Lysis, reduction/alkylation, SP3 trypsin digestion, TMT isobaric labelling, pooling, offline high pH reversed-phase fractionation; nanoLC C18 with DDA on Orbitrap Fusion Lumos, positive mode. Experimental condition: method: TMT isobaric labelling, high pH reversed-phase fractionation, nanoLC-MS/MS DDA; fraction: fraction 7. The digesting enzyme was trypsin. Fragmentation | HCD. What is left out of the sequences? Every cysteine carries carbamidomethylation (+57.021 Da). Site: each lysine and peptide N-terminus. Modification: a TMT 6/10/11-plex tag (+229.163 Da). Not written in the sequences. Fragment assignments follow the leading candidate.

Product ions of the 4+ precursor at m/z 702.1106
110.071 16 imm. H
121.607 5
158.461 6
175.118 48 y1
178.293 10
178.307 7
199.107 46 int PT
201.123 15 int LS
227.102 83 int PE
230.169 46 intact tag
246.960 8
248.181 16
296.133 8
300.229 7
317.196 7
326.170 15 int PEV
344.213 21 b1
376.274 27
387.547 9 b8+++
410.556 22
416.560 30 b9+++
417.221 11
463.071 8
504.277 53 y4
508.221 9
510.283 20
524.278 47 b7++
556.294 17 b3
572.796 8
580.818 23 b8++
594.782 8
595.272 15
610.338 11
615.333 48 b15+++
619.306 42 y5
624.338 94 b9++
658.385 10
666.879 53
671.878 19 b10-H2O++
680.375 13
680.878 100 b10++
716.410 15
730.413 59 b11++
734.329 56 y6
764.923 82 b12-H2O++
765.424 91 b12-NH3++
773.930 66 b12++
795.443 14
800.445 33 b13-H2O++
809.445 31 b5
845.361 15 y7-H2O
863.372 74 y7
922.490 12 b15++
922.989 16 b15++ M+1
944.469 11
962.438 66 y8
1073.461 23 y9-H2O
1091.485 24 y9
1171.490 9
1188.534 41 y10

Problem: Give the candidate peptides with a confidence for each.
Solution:
1. NPDRPTHLSLVSAPEVEDDSLER (99%)

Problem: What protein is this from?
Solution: ATP-dependent RNA helicase DHX8 (DHX8, Q14562, Homo sapiens), residues 366 to 388 (shared; other genes: 1).